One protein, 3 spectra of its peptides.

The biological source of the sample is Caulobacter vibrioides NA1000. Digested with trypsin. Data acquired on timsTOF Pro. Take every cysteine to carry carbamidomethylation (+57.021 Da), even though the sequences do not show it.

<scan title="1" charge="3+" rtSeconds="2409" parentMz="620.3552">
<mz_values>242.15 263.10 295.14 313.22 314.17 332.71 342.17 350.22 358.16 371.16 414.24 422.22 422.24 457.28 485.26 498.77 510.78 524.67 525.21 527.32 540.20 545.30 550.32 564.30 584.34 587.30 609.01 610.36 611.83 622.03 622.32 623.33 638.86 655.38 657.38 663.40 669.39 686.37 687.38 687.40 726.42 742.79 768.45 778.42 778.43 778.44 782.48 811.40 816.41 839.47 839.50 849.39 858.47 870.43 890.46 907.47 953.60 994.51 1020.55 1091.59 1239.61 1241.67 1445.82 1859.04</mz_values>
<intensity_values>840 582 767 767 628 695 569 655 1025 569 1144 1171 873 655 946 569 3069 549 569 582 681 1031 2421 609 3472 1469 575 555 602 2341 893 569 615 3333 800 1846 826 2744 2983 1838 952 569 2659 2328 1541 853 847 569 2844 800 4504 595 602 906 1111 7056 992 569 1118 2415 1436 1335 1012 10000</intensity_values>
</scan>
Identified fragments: 242.15 [internal AVA], 314.17 [internal AIE], 358.16 [internal IED], 414.24 [b4], 422.22 [y4], 510.78 [y9(2+)], 550.32 [y5], 584.34 [b6], 655.38 [b7], 663.40 [y6], 768.45 [b8], 778.43 [y7], 839.50 [b9], 890.46 [y8-NH3], 907.47 [y8], 1020.55 [y9], 1091.59 [y10], 1445.82 [y14], 1859.04 [p]
Proposed sequence: GIDKAVAIAIEDIKTSSK
Probability correct: 99%

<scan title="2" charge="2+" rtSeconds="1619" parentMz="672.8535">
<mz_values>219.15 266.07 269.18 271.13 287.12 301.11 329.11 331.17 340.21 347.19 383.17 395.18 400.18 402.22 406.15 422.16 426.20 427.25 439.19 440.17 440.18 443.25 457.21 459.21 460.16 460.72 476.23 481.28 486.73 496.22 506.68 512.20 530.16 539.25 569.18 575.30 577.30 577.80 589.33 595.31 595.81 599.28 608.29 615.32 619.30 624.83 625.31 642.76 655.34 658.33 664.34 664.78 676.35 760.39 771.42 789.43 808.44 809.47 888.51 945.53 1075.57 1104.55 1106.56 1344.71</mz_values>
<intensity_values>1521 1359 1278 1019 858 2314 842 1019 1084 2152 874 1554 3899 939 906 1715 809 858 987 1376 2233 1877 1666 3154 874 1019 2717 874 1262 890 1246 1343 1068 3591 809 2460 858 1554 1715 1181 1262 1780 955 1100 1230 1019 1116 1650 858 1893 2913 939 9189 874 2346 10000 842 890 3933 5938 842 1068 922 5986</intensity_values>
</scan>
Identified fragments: 301.11 [internal GNE], 347.19 [y3], 400.18 [b4], 439.19 [b5-H2O], 440.18 [b5-NH3], 457.21 [b5], 459.21 [y4-NH3], 476.23 [y4], 539.25 [b6-NH3], 575.30 [y5], 658.33 [y6-H2O], 664.34 [p-NH3(2+)], 676.35 [y6], 771.42 [y7-H2O], 789.43 [y7], 888.51 [y8], 945.53 [y9], 1344.71 [p]
Proposed sequence: VGNEGVITVEEAK
Probability correct: 99%

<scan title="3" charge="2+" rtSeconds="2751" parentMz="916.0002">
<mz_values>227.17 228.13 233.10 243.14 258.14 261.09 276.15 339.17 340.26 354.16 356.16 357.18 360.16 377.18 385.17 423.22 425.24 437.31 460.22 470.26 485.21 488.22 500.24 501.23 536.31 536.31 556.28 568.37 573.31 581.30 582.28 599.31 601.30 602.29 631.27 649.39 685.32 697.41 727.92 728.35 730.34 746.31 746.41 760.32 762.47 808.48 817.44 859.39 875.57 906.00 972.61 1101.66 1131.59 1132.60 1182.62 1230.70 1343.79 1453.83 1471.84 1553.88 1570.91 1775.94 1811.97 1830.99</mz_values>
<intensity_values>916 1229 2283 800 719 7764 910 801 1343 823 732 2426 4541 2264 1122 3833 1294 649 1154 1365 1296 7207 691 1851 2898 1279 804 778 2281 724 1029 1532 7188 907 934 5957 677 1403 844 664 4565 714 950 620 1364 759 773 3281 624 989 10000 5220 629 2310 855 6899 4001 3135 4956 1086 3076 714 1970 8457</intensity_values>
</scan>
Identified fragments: 227.17 [internal LI], 228.13 [internal VQ], 233.10 [a2], 243.14 [internal LE], 258.14 [y2-H2O], 261.09 [b2], 276.15 [y2], 339.17 [internal EVQ-H2O], 340.26 [internal LIL], 357.18 [internal EVQ], 360.16 [b3], 423.22 [y3], 437.31 [internal PLIL], 460.22 [a4], 470.26 [internal EVQL], 488.22 [b4], 500.24 [internal QLEE], 536.31 [y4], 573.31 [a5], 601.30 [b5], 649.39 [y5], 727.92 [y12-NH3(2+)], 730.34 [b6], 762.47 [y6], 859.39 [b7], 875.57 [y7], 972.61 [y8], 1101.66 [y9], 1182.62 [b10], 1230.70 [y10], 1343.79 [y11], 1453.83 [y12-H2O], 1471.84 [y12], 1553.88 [y13-NH3], 1570.91 [y13], 1830.99 [p]
Proposed sequence: MEVQLEEPLILLFEK
Probability correct: 99%

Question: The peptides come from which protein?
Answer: Chaperonin GroEL (groEL, B8H163).

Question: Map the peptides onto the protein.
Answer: GIDKAVAIAIEDIKTSSK (119-136), VGNEGVITVEEAK (169-181), MEVQLEEPLILLFEK (211-225).

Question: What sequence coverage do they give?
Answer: Covered residues: 46/547 (8%).